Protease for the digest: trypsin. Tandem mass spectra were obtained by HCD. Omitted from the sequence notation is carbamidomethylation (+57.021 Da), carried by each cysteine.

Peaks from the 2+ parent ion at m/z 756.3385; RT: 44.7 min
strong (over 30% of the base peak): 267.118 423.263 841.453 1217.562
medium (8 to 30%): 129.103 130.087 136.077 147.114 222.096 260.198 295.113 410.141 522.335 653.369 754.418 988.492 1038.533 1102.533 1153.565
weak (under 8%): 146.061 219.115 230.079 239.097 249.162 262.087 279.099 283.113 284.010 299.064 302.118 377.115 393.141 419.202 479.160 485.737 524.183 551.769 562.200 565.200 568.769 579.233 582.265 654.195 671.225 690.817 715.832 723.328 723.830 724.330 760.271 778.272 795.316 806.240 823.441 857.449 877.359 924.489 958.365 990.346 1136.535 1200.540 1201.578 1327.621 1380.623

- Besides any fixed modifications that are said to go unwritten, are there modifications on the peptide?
  Yes. On the peptide: oxidation on M5.

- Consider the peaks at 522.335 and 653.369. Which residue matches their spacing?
  That is a gap of 131.034, so it matches methionine (M) (residue mass 131.040).

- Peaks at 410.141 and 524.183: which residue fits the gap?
  Here the gap is 114.042, a match for asparagine (N) with its residue mass of 114.043.

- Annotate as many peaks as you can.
  y1-18 at 129.103, y1-17 at 130.087, imm. Y at 136.077, y1 at 147.114, int DN at 230.079, y2 at 260.198, int NM[+15.9949] at 262.087, a2 at 267.118, int YD at 279.099, b2 at 295.113, int DNM[+15.9949] at 377.115, int YDN at 393.141, b3 at 410.141, y3 at 423.263, y4 at 522.335, b4 at 524.183, y9(2+) at 551.769, y5 at 653.369, b5-17 at 654.195, b5 at 671.225, y11(2+) at 690.817, y6 at 754.418, y7-18 at 823.441, y7 at 841.453, y8-64 at 924.489, y8 at 988.492, b8 at 990.346, y9-64 at 1038.533, y9 at 1102.533, y10-64 at 1153.565, y10-17 at 1200.540, y10 at 1217.562, y11 at 1380.623

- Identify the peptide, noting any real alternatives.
  MYDNM[+15.9949]STMVYIK
Match confidence: near certain
Close rivals: none